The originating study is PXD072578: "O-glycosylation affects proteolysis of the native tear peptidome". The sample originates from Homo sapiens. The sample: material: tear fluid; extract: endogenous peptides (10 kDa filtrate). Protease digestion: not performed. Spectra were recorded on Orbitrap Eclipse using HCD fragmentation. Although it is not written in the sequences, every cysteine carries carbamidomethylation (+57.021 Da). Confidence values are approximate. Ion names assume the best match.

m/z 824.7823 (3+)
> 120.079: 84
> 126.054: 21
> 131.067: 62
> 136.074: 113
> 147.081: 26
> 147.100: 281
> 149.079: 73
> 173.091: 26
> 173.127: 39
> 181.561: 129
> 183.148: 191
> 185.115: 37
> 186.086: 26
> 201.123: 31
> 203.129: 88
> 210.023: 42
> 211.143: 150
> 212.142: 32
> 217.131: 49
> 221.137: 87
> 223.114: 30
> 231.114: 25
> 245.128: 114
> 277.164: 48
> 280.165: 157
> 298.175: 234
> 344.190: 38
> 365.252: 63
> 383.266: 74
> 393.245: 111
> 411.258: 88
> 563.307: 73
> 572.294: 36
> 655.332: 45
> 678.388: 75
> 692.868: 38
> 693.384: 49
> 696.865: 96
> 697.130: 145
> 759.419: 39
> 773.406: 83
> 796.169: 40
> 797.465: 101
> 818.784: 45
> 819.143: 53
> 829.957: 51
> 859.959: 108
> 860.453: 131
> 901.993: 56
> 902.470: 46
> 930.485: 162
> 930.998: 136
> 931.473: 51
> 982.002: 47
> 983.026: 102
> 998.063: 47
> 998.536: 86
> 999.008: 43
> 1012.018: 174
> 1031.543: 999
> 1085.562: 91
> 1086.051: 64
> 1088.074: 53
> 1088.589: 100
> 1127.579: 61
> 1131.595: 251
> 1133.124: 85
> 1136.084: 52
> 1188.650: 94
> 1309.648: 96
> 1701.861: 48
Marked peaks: y19 2+ at 1031.543; y21 2+ at 1131.595; b3 at 298.175; a2 at 183.148; b3-H2O at 280.165; b2 at 211.143; y16 2+ isotope at 860.453; internal PF at 245.128; b4-H2O at 393.245; y16 2+ at 859.959; y18 2+ at 983.026; y12 at 1309.648; b4 at 411.258; Imm-F at 120.079; a4 at 383.266; y20 2+ at 1088.074; internal PF-CO at 217.131; y16-NH3 at 1701.861; parent-H2O 3+ at 818.784; y12 2+ at 655.332; internal LS-CO at 173.127; internal LS at 201.123
Shortlist:
  PLSLPFVPGRVPPSSFSRFSQAV: 0.90
Modified residues: none
Calculated mass: 2471.3325 Da
Precursor mass error: -3.0 ppm
Matched intensity: 48%
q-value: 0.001
Measured neutral mass: 2471.325 Da
Order not fixed by the main ion series: P1-L2, F6-V7, P8-V11, P12-V23